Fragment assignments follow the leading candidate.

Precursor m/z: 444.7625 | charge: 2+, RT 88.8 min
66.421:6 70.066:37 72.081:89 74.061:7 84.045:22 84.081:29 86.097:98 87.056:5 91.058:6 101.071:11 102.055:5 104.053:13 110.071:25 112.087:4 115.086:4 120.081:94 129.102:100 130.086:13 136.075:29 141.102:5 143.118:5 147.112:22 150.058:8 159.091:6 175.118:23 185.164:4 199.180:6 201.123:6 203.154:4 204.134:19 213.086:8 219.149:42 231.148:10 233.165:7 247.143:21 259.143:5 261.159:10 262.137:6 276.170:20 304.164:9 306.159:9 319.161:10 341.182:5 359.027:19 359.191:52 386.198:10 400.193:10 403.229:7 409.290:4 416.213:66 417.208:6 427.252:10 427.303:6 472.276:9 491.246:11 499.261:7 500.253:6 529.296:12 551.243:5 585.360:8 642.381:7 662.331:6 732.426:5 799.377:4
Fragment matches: 147.11 y1 +K | 262.14 y2 +D | 359.19 y3 +P | 472.28 y4 +L | 585.36 y5 +L | 732.43 y6 +F | 304.16 b2 +(+57.02)-VF | 130.09 y1-NH3 | 341.18 y3-H2O | 129.10 a1 | 276.17 a2 | 213.09 int. PD | 233.17 int. FL-CO | 261.16 int. FL | 70.07 Imm-P | 72.08 Imm-V | 84.08 Imm-K-NH3 | 86.10 Imm-L/I | 120.08 Imm-F
Top candidate: (+57.02)-VFLLPDK (75%)
Neutral mass: 887.510 Da

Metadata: Material from Mus musculus was analysed. The sample: genotype: wild type. Proteins were subjected to digestion with trypsin. Note that the data were acquired on Q Exactive Plus with HCD fragmentation.